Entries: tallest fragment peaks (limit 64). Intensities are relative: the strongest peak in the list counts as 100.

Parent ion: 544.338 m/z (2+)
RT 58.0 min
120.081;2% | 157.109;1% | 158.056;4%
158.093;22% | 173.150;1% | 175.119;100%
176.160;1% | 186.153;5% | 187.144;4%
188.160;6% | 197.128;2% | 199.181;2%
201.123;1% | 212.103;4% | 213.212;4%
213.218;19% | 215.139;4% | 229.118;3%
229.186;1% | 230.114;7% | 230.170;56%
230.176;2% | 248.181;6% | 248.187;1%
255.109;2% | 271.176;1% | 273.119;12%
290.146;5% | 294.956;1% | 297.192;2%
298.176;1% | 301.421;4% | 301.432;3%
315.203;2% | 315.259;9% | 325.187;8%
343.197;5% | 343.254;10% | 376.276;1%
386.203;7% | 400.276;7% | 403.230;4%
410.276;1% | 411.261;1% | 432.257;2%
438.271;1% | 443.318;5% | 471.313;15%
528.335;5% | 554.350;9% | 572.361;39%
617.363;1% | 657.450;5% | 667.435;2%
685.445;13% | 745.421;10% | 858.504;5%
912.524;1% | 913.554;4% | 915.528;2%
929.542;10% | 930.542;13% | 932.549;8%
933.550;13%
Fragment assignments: y1-H2O+ = 157.109, y1-NH3+ = 158.093, y1+ = 175.119, TI-CO internal = 187.144, TI-H2O internal = 197.128, LD-CO internal = 201.123, GAT-H2O internal = 212.103, TI internal = 215.139, LD internal = 229.118, GAT internal = 230.114, whole tag = 230.170, y2-NH3+ = 273.119, y2+ = 290.146, a1+ = 315.259, GATI internal = 343.197, b1+ = 343.254, y3-NH3+ = 386.203, b2+ = 400.276, y3+ = 403.230, a3+ = 443.318, b3+ = 471.313, b4-H2O+ = 554.350, b4+ = 572.361, y5+ = 617.363, a5+ = 657.450, b5-H2O+ = 667.435, b5+ = 685.445, y7+ = 745.421, b7+ = 913.554
Match: [TMT6plex]-LGATILDR (confident)
Intensity explained: 72% | Bonds covered: 7 of 7 | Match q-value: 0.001 | From protein: Ras-related GTP-binding protein B (Rragb, Q6NTA4) | Stretches of unproven order: none

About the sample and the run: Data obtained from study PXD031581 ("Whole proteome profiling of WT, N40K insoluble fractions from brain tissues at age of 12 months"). The origin of the sample is Mus musculus. Insoluble proteome of hippocampus from 12-month-old wild-type and N40K transgenic mice (splicing-related Alzheimer's disease model) was profiled to find protein changes in insoluble fractions. Samples were TMT-multiplexed and fractionated by basic pH reverse-phase chromatography before LC-MS/MS. The peptides result from digestion with trypsin. Fragment spectra were generated by HCD and measured on Q Exactive HF.